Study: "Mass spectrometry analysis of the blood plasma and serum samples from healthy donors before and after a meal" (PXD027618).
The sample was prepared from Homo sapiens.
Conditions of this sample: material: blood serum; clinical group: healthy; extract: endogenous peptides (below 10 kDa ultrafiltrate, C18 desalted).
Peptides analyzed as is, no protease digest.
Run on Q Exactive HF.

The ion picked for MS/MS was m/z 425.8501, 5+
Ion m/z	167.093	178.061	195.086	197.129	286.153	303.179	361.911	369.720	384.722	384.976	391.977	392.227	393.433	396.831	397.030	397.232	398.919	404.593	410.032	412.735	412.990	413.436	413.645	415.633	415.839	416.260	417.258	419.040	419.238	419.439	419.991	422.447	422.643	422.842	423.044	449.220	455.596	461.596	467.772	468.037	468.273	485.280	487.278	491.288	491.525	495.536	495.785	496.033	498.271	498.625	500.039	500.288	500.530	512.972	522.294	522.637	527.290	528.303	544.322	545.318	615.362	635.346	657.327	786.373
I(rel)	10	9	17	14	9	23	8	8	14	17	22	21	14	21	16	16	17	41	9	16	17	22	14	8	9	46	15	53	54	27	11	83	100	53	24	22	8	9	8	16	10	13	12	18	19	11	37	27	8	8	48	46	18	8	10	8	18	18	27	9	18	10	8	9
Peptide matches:
1. KERELEEARKKLAQIRQ, probability 90%
Modified residues: none | Chemical formula: C90H161N31O28 | Bonds covered: 6 of 16 | Neutral mass: 2124.214 Da | Order taken from the database: K1-E7, A8-K10, K11-L12, R16-Q17
Fragment assignments:
* 286.153 = y2-NH3
* 303.179 = y2
* 404.593 = y10^3
* 416.260 = y3
* 422.447 = prec-NH3^5
* 449.220 = b7-NH3^2
* 485.280 = int EARK
* 527.290 = y4-NH3
* 544.322 = y4
* 615.362 = y5
* 635.346 = b10^2